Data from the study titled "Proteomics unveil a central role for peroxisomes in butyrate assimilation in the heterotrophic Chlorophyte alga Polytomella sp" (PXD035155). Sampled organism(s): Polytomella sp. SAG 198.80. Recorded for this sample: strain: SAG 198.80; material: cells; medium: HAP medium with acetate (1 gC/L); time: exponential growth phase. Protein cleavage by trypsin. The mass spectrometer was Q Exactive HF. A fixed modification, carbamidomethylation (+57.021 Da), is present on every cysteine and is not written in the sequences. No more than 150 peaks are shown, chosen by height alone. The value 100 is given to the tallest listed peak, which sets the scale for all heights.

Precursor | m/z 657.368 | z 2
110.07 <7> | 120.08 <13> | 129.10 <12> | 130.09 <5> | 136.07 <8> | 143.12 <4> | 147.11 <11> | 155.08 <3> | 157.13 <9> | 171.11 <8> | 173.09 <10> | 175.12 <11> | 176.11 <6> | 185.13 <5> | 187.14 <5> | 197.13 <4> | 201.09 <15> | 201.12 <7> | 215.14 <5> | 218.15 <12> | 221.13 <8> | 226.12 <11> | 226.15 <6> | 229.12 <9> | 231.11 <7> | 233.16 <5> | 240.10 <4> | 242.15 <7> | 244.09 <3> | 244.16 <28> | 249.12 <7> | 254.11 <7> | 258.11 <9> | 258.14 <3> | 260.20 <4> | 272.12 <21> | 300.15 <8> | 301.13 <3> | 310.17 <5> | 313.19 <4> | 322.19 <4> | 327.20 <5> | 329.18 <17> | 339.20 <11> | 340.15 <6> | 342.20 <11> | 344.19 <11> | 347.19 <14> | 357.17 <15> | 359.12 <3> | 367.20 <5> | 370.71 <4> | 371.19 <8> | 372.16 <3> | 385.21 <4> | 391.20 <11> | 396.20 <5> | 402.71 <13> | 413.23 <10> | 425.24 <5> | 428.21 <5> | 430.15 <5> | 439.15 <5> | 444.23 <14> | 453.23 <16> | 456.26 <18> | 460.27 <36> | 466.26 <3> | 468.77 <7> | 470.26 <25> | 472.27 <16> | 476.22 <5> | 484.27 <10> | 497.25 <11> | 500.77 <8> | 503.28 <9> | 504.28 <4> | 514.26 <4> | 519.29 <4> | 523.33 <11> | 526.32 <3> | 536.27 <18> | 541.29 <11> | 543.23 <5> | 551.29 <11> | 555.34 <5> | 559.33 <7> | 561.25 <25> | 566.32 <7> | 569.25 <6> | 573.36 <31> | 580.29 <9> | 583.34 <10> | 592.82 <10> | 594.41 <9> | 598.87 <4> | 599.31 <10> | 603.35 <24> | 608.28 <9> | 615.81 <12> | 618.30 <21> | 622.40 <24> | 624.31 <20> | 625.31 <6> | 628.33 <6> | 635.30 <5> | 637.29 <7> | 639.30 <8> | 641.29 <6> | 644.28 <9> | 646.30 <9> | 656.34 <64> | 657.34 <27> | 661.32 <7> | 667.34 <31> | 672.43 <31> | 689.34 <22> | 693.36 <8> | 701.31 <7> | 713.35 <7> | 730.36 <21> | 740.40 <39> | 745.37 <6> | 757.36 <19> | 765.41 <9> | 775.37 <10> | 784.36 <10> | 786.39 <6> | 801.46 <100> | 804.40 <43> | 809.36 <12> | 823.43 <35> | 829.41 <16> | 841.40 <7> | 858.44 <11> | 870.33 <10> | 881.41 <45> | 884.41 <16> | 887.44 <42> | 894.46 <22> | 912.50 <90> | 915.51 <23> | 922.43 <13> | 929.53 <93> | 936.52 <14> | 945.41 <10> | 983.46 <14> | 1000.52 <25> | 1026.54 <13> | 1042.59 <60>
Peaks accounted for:
m/z 147.11: y1+
m/z 218.15: y2+
m/z 347.19: y3+
m/z 460.27: y4+
m/z 573.36: y5+
m/z 672.43: y6+
m/z 929.53: y8+
m/z 201.09: b2+
m/z 272.12: b3+
m/z 129.10: y1-H2O+
m/z 130.09: y1-NH3+
m/z 201.12: y2-NH3+
m/z 329.18: y3-H2O+
m/z 912.50: y8-NH3+
m/z 456.26: y8-H2O++
m/z 254.11: b3-H2O+
m/z 367.20: b4-H2O+
m/z 173.09: a2+
m/z 313.19: int(AIQ)
m/z 342.20: int(EVI)
m/z 357.17: int(QEV)
m/z 371.19: int(IQE)
m/z 470.26: int(IQEV)
Peptide candidates:
  EAAIQEVIIEAK (prob. 99%)
Mods: none
Calculated mass: 1312.7238 Da
Explained intensity: 24%
Backbone bonds with an ion: 9 of 11
Protein: Uncharacterized protein (PPAR00522_LOCUS2687, A0A7S0YAU0)
Observed mass: 1312.721 Da
Residues whose order the peaks leave open: E1-A2, Q5-E6